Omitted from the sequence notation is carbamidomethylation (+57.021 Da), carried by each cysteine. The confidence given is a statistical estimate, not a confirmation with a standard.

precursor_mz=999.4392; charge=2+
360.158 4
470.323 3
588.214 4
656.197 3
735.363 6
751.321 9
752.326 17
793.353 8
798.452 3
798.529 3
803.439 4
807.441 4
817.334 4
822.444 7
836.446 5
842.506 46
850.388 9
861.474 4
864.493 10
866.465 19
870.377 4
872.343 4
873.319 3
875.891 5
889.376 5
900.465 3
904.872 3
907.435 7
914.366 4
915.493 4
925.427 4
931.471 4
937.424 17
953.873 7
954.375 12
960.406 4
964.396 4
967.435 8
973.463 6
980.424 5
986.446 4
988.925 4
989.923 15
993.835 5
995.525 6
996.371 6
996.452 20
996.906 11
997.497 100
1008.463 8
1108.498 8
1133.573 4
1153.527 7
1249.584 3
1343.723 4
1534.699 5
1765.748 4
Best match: unidentified
Measured neutral mass: 1996.864 Da

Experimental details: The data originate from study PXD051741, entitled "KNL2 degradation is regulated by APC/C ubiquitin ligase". The specimen is from Arabidopsis thaliana. Sample details: extract: IgG bead affinity purification, in-gel tryptic digest. The sample was digested using trypsin. The instrument used was maXis.